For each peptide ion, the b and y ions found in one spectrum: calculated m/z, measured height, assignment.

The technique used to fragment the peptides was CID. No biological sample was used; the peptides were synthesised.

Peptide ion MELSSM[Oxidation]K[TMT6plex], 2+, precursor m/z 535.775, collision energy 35
261.090 47 b2
349.191 9 y4^2+
374.174 39 b3
376.276 45 y1
405.733 100 y5^2+
461.206 20 b4
470.255 8 y6^2+
523.311 38 y2
548.238 4 b5
610.343 56 y3
695.274 10 b6
697.375 94 y4
810.459 36 y5
939.502 2 y6

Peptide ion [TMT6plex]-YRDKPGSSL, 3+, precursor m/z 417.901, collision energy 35
132.102 6 y1
219.134 10 y2
306.166 2 y3
352.185 2 y7^2+
363.187 2 y4
396.732 56 b4^2+
445.258 3 b5^2+
460.240 22 y5
473.769 10 b6^2+
517.285 49 b7^2+
549.335 1 b2
560.801 100 b8^2+

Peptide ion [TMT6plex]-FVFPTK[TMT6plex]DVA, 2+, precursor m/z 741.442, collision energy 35
377.239 37 b1
430.258 2 y6^2+
476.307 46 b2
589.871 18 b6^2+
623.375 45 b3
647.384 100 b7^2+
661.408 4 y4
696.918 48 b8^2+
720.428 13 b4
762.456 4 y5
821.476 3 b5
859.509 63 y6
1006.577 46 y7
1105.646 25 y8

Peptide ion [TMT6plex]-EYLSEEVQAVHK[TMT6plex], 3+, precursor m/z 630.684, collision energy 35
257.171 22 y2^2+
306.705 9 y3^2+
342.224 8 y4^2+
359.213 4 b1
376.276 38 y1
406.253 4 y5^2+
455.787 13 y6^2+
513.335 100 y2
520.309 5 y7^2+
522.276 6 b2
612.403 26 y3
635.360 10 b3
683.440 23 y4
684.888 7 y10^2+
722.392 8 b4
757.888 23 b11^2+
766.420 2 y11^2+
811.499 7 y5
851.435 15 b5
910.567 1 y6
980.477 49 b6
1079.546 16 b7
1207.604 5 b8
1278.641 7 b9
1377.710 8 b10

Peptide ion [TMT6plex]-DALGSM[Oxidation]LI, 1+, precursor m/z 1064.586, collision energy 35
345.197 20 b1
416.234 17 b2
529.318 37 b3
536.275 2 y5
586.340 20 b4
649.359 3 y6
673.372 35 b5
720.396 11 y7
820.407 48 b6
933.491 100 b7

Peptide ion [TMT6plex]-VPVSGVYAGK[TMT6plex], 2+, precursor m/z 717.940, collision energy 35
329.239 41 b1
376.276 2 y1
412.247 1 y6^2+
433.297 9 y2
504.334 7 y3
505.298 1 y8^2+
525.360 4 b3
553.824 10 y9^2+
612.392 4 b4
667.398 13 y4
669.413 2 b5
766.466 2 y5
768.482 5 b6
823.488 6 y6
910.520 8 y7
931.545 3 b7
1002.582 4 b8
1009.588 2 y8
1106.641 100 y9

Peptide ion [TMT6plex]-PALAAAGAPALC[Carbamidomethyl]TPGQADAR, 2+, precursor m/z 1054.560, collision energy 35
398.260 21 b2
511.344 33 b3
582.381 40 b4
617.300 2 y6
653.418 48 b5
714.353 23 y7
724.456 42 b6
781.477 53 b7
799.391 2 y17^2+
815.401 6 y8
852.514 91 b8
855.933 2 y18^2+
949.567 2 b9
975.431 11 y9
1020.604 9 b10
1088.515 6 y10
1133.688 9 b11
1159.552 5 y11
1256.605 100 y12
1293.719 7 b12
1327.642 15 y13
1384.664 51 y14
1394.766 12 b13
1455.701 31 y15
1526.738 25 y16
1597.775 24 y17
1676.899 2 b16
1710.859 7 y18
1747.936 2 b17
1781.896 2 y19
1862.963 18 b18
1934.000 4 b19

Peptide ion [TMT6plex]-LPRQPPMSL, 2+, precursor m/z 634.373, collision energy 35
219.134 3 y2
343.254 45 b1
362.737 6 b4^2+
411.263 5 b5^2+
447.227 6 y4
459.790 6 b6^2+
525.310 18 b7^2+
544.280 65 y5
568.826 31 b8^2+
596.408 17 b3
724.467 22 b4
828.440 2 y7
925.492 100 y8
1049.613 5 b7